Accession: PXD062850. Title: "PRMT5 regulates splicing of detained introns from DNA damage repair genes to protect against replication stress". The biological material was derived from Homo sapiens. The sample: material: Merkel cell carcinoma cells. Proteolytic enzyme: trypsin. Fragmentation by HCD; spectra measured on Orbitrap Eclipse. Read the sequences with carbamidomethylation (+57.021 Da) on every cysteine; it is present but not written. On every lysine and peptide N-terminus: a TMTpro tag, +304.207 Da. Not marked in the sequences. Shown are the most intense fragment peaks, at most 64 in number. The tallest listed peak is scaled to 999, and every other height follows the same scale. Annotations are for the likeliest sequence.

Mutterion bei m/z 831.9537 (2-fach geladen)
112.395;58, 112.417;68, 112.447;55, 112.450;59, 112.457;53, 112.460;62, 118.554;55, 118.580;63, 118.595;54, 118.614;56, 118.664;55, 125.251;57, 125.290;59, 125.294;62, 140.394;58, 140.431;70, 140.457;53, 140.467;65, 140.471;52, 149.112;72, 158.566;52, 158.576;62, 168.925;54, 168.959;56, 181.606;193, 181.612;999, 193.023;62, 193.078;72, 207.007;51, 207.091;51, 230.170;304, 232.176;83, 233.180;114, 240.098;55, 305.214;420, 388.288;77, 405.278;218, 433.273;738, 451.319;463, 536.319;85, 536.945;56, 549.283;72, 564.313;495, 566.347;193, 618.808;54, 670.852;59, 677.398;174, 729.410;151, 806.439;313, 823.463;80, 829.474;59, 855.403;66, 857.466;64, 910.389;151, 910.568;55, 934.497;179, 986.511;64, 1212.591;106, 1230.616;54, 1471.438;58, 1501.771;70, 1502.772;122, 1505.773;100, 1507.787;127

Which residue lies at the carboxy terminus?
That is lysine (K).

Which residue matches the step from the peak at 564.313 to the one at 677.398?
Gap 113.085: leucine or isoleucine (L/I), residue mass 113.084.

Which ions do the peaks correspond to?
| m/z | ion |
|---|---|
| 305.214 | intact tag |
| 405.278 | a(1) |
| 433.273 | b(1) |
| 451.319 | y(1) |
| 536.319 | a(2) |
| 564.313 | b(2) |
| 566.347 | y(2) |
| 677.398 | b(3) |
| 729.410 | y(3) |
| 806.439 | b(4) |
| 857.466 | y(4) |
| 934.497 | b(5) |
| 986.511 | y(5) |
| 1212.591 | b(7) |

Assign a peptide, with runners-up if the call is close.
QMLEQYDK - high

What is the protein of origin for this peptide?
Protein-L-isoaspartate(D-aspartate) O-methyltransferase (PCMT1, P22061), residues 190 to 197.

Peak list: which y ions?
y1, y2, y3, y4 and y5.

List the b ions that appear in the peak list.
b1, b2, b3, b4, b5 and b7.